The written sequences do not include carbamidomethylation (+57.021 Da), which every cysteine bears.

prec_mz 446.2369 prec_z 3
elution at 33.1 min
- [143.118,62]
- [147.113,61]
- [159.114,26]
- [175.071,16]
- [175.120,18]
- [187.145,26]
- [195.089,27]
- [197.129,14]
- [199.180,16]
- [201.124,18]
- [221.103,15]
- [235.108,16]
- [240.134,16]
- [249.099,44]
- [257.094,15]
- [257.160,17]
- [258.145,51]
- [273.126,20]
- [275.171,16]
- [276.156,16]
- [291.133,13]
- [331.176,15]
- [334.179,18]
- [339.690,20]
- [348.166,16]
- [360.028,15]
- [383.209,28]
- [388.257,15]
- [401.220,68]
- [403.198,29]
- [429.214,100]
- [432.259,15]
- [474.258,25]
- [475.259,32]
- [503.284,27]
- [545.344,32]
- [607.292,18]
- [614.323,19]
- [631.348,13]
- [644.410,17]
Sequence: GLGHQNVQDIQK, 0.99
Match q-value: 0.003
Protein match: Vitellogenin domain-containing protein (101743290, A0A8R2M810)
Location: 2422-2433
Precursor neutral mass: 1335.689 Da
Peak annotations:
- [143.118,62] a(2)
- [147.113,61] y(1)
- [159.114,26] ?
- [175.071,16] ?
- [175.120,18] ?
- [187.145,26] ?
- [195.089,27] ?
- [197.129,14] ?
- [199.180,16] ?
- [201.124,18] ?
- [221.103,15] ?
- [235.108,16] ?
- [240.134,16] ?
- [249.099,44] ?
- [257.094,15] ?
- [257.160,17] y(2)-H2O
- [258.145,51] y(2)-NH3
- [273.126,20] ?
- [275.171,16] y(2)
- [276.156,16] ?
- [291.133,13] ?
- [331.176,15] ?
- [334.179,18] ?
- [339.690,20] ?
- [348.166,16] ?
- [360.028,15] ?
- [383.209,28] ?
- [388.257,15] y(3)
- [401.220,68] ?
- [403.198,29] ?
- [429.214,100] ?
- [432.259,15] ?
- [474.258,25] ?
- [475.259,32] ?
- [503.284,27] y(4)
- [545.344,32] ?
- [607.292,18] b(6)
- [614.323,19] y(5)-NH3
- [631.348,13] y(5)
- [644.410,17] ?

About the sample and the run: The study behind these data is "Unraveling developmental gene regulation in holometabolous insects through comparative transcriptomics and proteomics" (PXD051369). The material is from Bombyx mori. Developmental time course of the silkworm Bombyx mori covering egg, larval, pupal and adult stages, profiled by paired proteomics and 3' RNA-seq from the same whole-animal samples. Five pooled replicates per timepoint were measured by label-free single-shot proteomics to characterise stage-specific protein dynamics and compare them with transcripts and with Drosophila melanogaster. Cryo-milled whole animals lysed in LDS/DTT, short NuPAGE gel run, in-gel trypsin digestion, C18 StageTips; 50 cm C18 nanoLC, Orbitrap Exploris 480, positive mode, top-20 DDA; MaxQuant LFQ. Experimental condition: material: whole animal; time: pupa, day 3 post-pupation; stage: pupa. For digestion, trypsin was used. Spectra from Orbitrap Exploris 480, fragmentation method HCD.